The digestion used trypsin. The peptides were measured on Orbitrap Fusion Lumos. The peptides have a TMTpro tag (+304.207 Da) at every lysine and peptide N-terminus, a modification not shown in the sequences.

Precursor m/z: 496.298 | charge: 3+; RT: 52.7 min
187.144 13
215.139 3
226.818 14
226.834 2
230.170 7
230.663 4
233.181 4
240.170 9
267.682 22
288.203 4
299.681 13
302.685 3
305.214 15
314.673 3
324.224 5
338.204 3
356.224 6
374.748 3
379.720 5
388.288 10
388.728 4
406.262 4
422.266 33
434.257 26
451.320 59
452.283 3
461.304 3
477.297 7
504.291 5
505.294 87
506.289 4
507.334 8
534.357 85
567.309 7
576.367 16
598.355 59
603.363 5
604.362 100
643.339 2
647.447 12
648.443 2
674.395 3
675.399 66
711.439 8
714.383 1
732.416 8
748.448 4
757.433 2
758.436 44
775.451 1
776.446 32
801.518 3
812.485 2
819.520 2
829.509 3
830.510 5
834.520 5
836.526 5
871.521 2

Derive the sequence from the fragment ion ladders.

Neutral precursor mass: 1485.872 Da, from m/z 496.298 at charge 3+.

y-ion series, C-terminus onward, starting at 19.018 (water plus a proton):
y1 451.320: +432.302 = K(+304.21)
y2 598.355: +147.035 = M(+15.99)
y3 711.439: +113.084 = L/I
y4 812.485: +101.046 = T
Difference between MH+ and the last y ion: 674.39 = residues not identified by this step

b ladder, starting at 1.007 for a proton, read from the N-terminus:
b1 434.257: +433.250 = E with the terminal +304.21
b2 505.294: +71.037 = A
b3 604.362: +99.068 = V
b4 675.399: +71.037 = A
b5 776.446: +101.047 = T
End of the b ladder to MH+ - H2O: 692.42 = residues not identified by this step

matched_peptide = EAVATIM(ox)K; calculated_mass = 1485.872 Da. The ladders do not distinguish L from I.

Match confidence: 99%
Ions assigned: 187.144 -> internal TI-28 | 215.139 -> internal TI | 267.682 -> y2-64^2 | 299.681 -> y2^2 | 305.214 -> intact tag | 324.224 -> y3-64^2 | 356.224 -> y3^2 | 406.262 -> a1 | 434.257 -> b1 | 451.320 -> y1 | 477.297 -> a2 | 505.294 -> b2 | 534.357 -> y2-64 | 576.367 -> a3 | 598.355 -> y2 | 604.362 -> b3 | 675.399 -> b4 | 711.439 -> y3 | 748.448 -> a5 | 758.436 -> b5-18 | 776.446 -> b5 | 812.485 -> y4 | 819.520 -> y5-64 | 871.521 -> b6-18